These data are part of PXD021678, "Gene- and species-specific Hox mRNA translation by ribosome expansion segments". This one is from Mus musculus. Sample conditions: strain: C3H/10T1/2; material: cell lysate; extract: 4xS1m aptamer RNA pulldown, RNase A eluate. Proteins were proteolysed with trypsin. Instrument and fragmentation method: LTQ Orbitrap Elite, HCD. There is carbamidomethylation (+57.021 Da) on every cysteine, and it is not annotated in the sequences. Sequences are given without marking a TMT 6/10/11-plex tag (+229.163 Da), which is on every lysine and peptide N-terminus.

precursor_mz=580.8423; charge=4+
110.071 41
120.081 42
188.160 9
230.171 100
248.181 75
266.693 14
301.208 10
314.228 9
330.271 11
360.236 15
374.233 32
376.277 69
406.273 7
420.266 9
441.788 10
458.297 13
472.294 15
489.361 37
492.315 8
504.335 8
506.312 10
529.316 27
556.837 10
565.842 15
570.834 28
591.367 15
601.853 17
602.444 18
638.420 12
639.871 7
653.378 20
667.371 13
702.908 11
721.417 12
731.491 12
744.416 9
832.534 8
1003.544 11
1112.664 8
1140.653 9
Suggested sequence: AIEKMNGMLLNDRK (confidence 0.90)
PTMs: only the fixed ones; Elemental formula: C92[13C]12H181N24[15N]3O27S2; Monoisotopic mass: 2319.3375 Da; Precursor mass error: +1.1 ppm; Intensity explained: 29%; Bond coverage: 5 of 13; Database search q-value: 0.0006
Interpreted peaks: intact tag = 230.17 | y2 2+ = 266.69 | b1 = 301.21 | y1 = 376.28 | b7 2+ = 601.85 | b8 2+ = 667.37 | y4-NH3 = 744.42